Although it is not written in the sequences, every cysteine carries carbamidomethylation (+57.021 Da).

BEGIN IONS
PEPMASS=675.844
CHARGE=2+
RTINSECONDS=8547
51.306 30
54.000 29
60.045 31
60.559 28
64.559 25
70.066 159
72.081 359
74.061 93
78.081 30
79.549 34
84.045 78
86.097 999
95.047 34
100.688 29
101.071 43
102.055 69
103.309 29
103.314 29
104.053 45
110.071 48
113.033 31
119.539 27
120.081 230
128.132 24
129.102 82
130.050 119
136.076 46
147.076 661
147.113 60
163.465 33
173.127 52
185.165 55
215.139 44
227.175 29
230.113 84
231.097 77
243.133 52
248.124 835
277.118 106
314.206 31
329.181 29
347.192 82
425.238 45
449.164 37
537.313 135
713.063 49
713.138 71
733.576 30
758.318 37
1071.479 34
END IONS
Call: FEGDSLIELVTQ
Confidence: 90%
Close rivals: none
Modifications: none; Molecular formula: C60H95N13O22; Intensity explained: 75%; Cleavages seen: 5 of 11; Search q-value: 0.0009
Peak assignments: 60.045 -> immonium S, 72.081 -> immonium V, 74.061 -> immonium T, 84.045 -> immonium E-H2O, 86.097 -> immonium L/I, 101.071 -> immonium Q, 102.055 -> immonium E, 120.081 -> immonium F, 130.050 -> y1-NH3, 147.076 -> y1, 215.139 -> int(IE-CO), 227.175 -> int(LI), 230.113 -> y2-H2O, 231.097 -> y2-NH3, 243.133 -> int(IE), 248.124 -> y2, 277.118 -> b2, 314.206 -> int(SLI), 329.181 -> y3-H2O, 347.192 -> y3, 449.164 -> b4

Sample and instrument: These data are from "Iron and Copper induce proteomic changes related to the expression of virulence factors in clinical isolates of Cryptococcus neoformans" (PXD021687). The analysed material came from Cryptococcus neoformans VNI. Protease for the digest: trypsin. Run on Q Exactive HF.